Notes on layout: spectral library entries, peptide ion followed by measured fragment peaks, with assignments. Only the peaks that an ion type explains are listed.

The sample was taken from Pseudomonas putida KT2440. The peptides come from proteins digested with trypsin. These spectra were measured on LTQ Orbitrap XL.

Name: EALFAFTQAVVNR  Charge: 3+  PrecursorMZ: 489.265
120.081 <100.0> = imm F
173.092 <8.3> = a2
175.119 <14.5> = y1
183.075 <3.9> = b2-H2O
191.118 <12.2> = internal FA-CO
201.086 <10.4> = b2
219.112 <15.2> = internal FA
230.112 <4.2> = internal TQ
272.135 <7.1> = y2-NH3
289.161 <9.1> = y2
296.161 <6.2> = b3-H2O
388.230 <55.5> = y3
443.230 <12.6> = b4-H2O
487.298 <48.3> = y4
514.267 <8.1> = b5-H2O
558.334 <71.2> = y5
669.369 <8.2> = y6-NH3
686.393 <21.5> = y6
787.437 <11.1> = y7
Estimated probability: 0.99

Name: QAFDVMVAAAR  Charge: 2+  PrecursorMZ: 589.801
84.045 <48.8> = imm Q-NH3
101.071 <49.4> = a1
120.081 <73.3> = imm F
172.108 <39.9> = a2
175.119 <25.3> = y1
182.092 <45.7> = b2-H2O
200.103 <19.3> = b2
263.102 <25.5> = internal FD
388.230 <44.3> = y4
445.169 <53.4> = b4-NH3
487.296 <49.2> = y5
580.795 <100.0> = p-H2O²⁺
618.337 <99.1> = y6
717.403 <43.2> = y7
832.430 <31.5> = y8
979.498 <68.0> = y9
Estimated probability: 0.99